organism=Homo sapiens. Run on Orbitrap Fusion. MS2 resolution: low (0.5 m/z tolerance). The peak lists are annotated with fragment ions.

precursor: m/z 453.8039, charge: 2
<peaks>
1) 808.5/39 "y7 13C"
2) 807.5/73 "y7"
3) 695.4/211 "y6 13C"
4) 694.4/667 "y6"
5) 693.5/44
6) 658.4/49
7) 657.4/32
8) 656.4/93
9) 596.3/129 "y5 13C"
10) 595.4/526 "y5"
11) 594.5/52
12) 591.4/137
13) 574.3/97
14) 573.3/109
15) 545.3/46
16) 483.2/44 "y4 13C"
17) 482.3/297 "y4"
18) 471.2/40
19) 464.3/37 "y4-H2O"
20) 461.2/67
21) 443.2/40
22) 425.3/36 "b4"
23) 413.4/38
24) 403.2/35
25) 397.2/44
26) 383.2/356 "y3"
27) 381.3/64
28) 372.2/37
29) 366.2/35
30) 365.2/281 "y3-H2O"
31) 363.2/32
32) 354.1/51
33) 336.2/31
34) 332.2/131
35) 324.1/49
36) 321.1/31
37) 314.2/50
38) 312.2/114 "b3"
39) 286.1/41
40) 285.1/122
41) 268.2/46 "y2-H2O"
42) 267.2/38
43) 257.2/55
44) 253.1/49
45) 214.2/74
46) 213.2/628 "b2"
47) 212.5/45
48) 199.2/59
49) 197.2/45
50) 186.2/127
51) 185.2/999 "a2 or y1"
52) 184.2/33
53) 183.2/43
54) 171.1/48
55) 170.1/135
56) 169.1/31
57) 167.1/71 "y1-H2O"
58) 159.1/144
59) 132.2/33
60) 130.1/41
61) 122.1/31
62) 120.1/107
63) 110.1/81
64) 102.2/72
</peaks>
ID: VLVLVPTR(+10)
Match probability: 99%
Other contenders: none found
Modified residues: a heavy SILAC label on R8 | Formula: C36[13C]6H77N7[15N]4O10 | Calculated mass: 905.5938 Da | Share of listed intensity explained: 61% | Backbone bonds with an ion: 5 of 7 | Taxon: Homo sapiens